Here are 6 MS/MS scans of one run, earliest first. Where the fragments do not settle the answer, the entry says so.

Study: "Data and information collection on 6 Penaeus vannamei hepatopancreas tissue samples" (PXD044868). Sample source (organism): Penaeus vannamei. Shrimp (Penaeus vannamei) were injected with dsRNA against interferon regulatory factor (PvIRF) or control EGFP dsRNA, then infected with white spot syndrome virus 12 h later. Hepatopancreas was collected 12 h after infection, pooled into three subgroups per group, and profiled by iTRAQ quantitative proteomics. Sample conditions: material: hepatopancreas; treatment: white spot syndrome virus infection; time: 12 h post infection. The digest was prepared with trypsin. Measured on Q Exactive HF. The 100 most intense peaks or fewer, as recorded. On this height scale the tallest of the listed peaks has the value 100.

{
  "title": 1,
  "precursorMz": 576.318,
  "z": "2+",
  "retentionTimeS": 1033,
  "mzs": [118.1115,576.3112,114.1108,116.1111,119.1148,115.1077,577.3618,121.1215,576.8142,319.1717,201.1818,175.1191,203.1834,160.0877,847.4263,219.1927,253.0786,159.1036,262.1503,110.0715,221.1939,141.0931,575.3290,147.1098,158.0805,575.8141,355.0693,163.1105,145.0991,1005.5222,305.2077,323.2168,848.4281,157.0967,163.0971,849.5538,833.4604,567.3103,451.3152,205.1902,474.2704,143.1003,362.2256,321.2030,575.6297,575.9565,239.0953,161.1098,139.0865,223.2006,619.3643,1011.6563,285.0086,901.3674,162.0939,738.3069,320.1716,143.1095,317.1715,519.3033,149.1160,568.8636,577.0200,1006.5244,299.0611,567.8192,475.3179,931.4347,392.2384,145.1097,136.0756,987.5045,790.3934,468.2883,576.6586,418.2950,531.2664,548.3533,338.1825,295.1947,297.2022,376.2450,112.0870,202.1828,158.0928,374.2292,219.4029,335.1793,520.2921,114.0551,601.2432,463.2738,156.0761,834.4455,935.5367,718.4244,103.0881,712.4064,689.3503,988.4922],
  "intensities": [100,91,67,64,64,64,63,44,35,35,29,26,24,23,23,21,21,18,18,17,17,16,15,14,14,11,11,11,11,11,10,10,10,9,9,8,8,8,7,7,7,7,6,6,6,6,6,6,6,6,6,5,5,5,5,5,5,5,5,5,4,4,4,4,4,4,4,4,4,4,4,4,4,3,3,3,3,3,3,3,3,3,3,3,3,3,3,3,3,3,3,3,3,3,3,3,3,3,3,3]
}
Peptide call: (+304.21)-GTGVVDGSR 0.99
Fragment assignments: 175.12 y1 +R | 262.15 y2 +S | 319.17 y3 +G | 689.35 y7 | 790.39 y8 +T | 362.23 b1 +(+304.21)-G | 463.27 b2 +T | 520.29 b3 +G | 619.36 b4 +V | 718.42 b5 +V | 833.46 b6 +D | 158.09 y1-NH3 | 567.31 p-H2O++ | 576.31 p++ | 112.09 imm. R-NH3 | 305.21 tag ion | 114.11 reporter ion | 115.11 reporter ion | 116.11 reporter ion | 118.11 reporter ion | 119.11 reporter ion | 121.12 reporter ion | 320.17 y3 isotope | 576.81 p++ isotope

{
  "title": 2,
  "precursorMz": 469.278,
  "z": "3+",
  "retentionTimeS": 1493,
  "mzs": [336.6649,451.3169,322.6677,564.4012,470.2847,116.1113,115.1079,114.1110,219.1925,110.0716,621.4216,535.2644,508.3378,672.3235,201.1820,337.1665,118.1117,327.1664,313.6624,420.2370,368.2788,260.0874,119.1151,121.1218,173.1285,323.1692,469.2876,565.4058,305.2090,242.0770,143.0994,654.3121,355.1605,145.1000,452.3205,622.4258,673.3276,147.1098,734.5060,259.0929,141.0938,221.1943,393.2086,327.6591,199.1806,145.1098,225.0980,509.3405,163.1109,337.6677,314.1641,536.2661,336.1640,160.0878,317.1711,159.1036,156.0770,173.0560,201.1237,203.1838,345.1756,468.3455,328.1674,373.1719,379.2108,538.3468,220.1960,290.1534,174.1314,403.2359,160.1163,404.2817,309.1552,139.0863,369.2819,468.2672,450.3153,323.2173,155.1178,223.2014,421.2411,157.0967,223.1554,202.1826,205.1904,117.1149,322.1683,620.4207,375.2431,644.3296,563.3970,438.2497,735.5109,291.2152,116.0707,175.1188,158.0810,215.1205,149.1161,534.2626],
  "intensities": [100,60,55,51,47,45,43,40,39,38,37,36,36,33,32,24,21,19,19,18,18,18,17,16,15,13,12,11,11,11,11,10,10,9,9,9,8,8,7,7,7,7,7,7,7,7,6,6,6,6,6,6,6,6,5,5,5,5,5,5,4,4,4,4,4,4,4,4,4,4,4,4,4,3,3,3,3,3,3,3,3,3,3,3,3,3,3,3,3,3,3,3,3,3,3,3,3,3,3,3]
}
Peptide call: (+304.21)-DN(+0.98)HILGK(+304.21) 0.75; else (+304.21)-DN(+0.98)HLLGK(+304.21) 0.25
Leucine and isoleucine cannot be told apart here.
Fragment assignments under the best match: 451.32 y1 +K(+304.21) | 508.34 y2 +G | 621.42 y3 +L | 734.51 y4 +I | 420.24 b1 +(+304.21)-D | 535.26 b2 +N(+0.98) | 672.32 b3 +H | 336.66 b3++ | 393.21 b4++ +I | 654.31 b3-H2O | 327.66 b3-H2O++ | 644.33 a3 | 110.07 imm. H | 305.21 tag ion | 114.11 reporter ion | 115.11 reporter ion | 116.11 reporter ion | 117.11 reporter ion | 118.11 reporter ion | 119.12 reporter ion | 121.12 reporter ion | 337.17 b3++ isotope | 337.67 b3++ 2nd isotope | 421.24 b1 isotope | 452.32 y1 isotope | 509.34 y2 isotope | 536.27 b2 isotope | 622.43 y3 isotope | 673.33 b3 isotope | 735.51 y4 isotope

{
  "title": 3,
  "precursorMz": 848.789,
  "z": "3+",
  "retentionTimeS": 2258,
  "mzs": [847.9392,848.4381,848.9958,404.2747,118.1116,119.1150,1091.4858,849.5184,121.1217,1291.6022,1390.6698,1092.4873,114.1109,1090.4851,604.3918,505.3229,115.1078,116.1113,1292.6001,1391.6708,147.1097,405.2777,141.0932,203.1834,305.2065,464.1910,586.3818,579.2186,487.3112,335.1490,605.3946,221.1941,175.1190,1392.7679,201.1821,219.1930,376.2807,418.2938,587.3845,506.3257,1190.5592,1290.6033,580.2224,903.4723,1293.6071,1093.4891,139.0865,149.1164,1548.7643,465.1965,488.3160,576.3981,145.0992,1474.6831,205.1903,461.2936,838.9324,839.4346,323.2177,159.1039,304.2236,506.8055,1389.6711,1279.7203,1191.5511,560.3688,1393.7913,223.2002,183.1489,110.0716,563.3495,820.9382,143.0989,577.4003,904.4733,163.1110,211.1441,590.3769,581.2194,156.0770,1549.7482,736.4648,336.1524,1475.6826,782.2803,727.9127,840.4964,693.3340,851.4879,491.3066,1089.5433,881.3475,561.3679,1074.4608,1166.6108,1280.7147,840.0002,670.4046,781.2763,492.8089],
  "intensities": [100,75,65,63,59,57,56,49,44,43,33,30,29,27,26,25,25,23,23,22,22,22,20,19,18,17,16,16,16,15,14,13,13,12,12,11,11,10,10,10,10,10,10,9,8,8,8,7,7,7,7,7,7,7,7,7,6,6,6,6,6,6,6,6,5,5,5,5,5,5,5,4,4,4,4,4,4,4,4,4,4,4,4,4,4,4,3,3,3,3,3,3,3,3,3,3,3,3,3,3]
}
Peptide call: (+304.21)-K(+304.21)GSMIVDDGEPIMGSSVGR picked at isotope +1 0.80
Fragment assignments: 175.12 y1 +R | 693.33 y7 | 903.47 y9 +PI | 1089.54 y11 +GE | 506.81 b4++ | 563.35 b5++ +I | 670.40 b7++ +VD | 727.91 b8++ +D | 820.94 b10++ +GE | 114.11 reporter ion | 115.11 reporter ion | 116.11 reporter ion | 118.11 reporter ion | 119.12 reporter ion | 121.12 reporter ion | 904.47 y9 isotope

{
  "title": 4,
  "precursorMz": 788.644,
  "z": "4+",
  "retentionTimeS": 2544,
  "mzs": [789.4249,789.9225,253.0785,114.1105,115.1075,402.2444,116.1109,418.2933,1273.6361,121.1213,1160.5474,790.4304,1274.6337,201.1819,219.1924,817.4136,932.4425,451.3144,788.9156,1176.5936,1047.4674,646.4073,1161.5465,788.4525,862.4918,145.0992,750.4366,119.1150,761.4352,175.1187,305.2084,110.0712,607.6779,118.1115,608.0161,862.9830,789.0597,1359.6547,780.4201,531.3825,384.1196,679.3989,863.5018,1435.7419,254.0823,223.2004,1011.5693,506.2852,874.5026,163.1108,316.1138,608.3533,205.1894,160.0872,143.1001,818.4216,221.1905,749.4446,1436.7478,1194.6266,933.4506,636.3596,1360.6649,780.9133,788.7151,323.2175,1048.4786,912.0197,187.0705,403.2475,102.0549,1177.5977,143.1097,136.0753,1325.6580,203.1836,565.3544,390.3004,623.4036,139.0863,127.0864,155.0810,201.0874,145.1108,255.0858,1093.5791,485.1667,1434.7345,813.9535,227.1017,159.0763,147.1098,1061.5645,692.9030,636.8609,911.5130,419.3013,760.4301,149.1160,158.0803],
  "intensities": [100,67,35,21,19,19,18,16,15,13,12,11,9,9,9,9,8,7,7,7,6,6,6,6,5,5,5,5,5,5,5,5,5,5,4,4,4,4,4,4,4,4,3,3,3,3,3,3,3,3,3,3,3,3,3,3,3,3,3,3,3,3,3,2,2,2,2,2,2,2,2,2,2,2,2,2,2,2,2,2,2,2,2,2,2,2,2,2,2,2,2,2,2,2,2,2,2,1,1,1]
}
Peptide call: IGEEQSAEDAEDGPPELLFIHGGHTAK(+304.21) 0.90
Fragment assignments: 451.31 y1 +K(+304.21) | 623.40 y3 +TA | 874.50 y6 +GGH | 1011.57 y7 +H | 506.29 y7++ | 636.36 y9++ +FI | 692.90 y10++ +L | 749.44 y11++ +L | 862.49 y13++ +PE | 607.68 y14+++ +P | 1061.56 y17++ +EDG | 102.05 imm. E | 110.07 imm. H | 114.11 reporter ion | 115.11 reporter ion | 116.11 reporter ion | 118.11 reporter ion | 119.12 reporter ion | 121.12 reporter ion | 608.02 y14+++ isotope | 608.35 y14+++ 2nd isotope | 636.86 y9++ isotope

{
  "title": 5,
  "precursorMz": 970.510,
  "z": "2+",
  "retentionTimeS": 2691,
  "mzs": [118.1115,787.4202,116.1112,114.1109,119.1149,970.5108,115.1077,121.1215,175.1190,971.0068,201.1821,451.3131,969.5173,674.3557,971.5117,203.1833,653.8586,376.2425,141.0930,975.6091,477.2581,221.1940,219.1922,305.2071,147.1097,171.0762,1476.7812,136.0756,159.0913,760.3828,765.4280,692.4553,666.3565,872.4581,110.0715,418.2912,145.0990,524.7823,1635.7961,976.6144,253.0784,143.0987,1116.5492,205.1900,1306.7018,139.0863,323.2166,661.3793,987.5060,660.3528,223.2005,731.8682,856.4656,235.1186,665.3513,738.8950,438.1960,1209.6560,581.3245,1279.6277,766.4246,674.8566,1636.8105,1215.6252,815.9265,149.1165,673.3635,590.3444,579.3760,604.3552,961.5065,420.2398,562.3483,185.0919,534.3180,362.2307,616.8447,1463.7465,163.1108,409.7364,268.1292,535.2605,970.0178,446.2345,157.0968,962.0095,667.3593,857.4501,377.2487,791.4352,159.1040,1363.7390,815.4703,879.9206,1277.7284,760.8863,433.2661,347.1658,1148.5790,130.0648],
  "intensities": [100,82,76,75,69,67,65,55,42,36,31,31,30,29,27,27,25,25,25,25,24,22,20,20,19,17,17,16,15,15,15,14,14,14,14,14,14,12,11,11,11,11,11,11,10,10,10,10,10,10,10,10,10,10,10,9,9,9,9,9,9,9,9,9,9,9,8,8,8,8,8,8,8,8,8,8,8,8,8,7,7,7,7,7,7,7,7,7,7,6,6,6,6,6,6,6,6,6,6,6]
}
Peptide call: (+304.21)-GDLAMSTVSNSGLLDR 0.85
Fragment assignments: 175.12 y1 +R | 660.35 y6 | 1148.58 y11 | 1279.63 y12 +M | 1463.75 y14 +LA | 362.23 b1 +(+304.21)-G | 477.26 b2 +D | 590.34 b3 +L | 661.38 b4 +A | 562.35 a3 | 961.51 p-H2O++ | 114.11 reporter ion | 115.11 reporter ion | 116.11 reporter ion | 118.11 reporter ion | 119.11 reporter ion | 121.12 reporter ion | 962.01 p-H2O++ isotope

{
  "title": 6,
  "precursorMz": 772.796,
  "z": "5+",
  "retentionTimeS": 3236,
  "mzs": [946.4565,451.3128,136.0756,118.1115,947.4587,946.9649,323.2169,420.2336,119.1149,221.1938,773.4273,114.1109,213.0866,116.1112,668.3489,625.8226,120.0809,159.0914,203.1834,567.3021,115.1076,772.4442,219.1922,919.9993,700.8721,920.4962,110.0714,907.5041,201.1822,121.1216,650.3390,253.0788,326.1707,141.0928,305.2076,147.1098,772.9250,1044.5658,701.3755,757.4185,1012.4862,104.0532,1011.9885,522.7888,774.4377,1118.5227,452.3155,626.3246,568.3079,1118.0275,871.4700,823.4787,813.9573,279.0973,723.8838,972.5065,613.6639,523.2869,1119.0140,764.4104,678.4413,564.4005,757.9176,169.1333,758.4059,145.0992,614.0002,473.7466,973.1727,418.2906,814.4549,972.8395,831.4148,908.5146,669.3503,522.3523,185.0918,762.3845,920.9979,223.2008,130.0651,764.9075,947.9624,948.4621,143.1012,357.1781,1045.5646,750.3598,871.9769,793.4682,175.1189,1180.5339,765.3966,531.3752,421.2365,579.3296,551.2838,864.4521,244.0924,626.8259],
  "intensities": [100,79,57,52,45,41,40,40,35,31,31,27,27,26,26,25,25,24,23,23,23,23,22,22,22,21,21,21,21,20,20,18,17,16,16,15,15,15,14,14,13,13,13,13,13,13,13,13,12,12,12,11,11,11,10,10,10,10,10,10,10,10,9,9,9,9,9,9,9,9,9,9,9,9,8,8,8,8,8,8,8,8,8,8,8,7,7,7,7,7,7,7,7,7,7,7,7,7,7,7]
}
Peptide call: (+304.21)-QRDFTYDPVSWGDM(+15.99)PDLINELHNDNIK(+304.21) picked at isotope +3 0.50; else (+304.21)-QRDFTYDP(+15.99)VSWGDMPDLINELHNDNIK(+304.21) picked at isotope +3 0.20; else (+304.21)-QRDFTYDPVSW(+15.99)GDMPDLINELHNDNIK(+304.21) picked at isotope +3 0.10
Positional isomers that this scan does not fully resolve.
Fragment assignments under the best match: 451.31 y1 +K(+304.21) | 564.40 y2 +I | 678.44 y3 +N | 793.47 y4 +D | 907.50 y5 +N | 1044.57 y6 +H | 522.79 y6++ | 579.33 y7++ +L | 700.87 y9++ +NE | 757.42 y10++ +I | 813.96 y11++ +L | 871.47 y12++ +D | 920.00 y13++ +P | 613.66 y13+++ | 326.17 internal PDL | 357.18 internal INE | 104.05 imm. M | 110.07 imm. H | 136.08 imm. Y | 159.09 imm. W | 114.11 reporter ion | 115.11 reporter ion | 116.11 reporter ion | 118.11 reporter ion | 119.11 reporter ion | 121.12 reporter ion | 452.32 y1 isotope | 523.29 y6++ isotope | 614.00 y13+++ isotope | 701.38 y9++ isotope | 757.92 y10++ isotope | 814.45 y11++ isotope | 871.98 y12++ isotope | 908.51 y5 isotope | 920.50 y13++ isotope | 921.00 y13++ 2nd isotope | 1045.56 y6 isotope